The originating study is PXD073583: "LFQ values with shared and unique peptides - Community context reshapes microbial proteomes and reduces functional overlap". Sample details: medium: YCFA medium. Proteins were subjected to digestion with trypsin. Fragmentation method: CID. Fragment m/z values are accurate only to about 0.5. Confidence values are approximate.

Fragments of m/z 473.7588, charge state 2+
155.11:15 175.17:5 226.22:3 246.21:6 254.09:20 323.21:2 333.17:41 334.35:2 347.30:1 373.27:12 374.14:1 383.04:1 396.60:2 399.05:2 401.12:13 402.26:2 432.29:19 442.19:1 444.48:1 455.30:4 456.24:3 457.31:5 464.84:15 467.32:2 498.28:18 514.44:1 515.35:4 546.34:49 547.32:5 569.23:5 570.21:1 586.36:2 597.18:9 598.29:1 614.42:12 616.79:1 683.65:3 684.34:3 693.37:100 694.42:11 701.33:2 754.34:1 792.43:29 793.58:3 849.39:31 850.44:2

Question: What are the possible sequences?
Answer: PGVFNVSAR
Posterior probability: 0.99

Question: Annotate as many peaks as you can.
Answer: 175.17 y_1; 246.21 y_2; 333.17 y_3; 432.29 y_4; 546.34 y_5; 693.37 y_6; 792.43 y_7; 849.39 y_8; 155.11 b_2; 254.09 b_3; 401.12 b_4; 515.35 b_5; 614.42 b_6; 701.33 b_7; 498.28 b_5-NH3; 684.34 b_7-NH3; 226.22 a_3; 373.27 a_4; 586.36 a_6; 464.84 p-H2O²⁺; 402.26 b_4 iso1; 547.32 y_5 iso1; 694.42 y_6 iso1; 793.58 y_7 iso1; 850.44 y_8 iso1

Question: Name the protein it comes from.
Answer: Pyruvate:ferredoxin oxidoreductase (SAMN02745229_01393, A0A1M5XY24, Butyrivibrio fibrisolvens), residues 106 to 114 (not unique: other genes encoding it, 1).

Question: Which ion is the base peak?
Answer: m/z 693.37 is due to y_6, that is, the last 6 residues (FNVSAR), charge 1+.

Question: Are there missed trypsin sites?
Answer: It has none.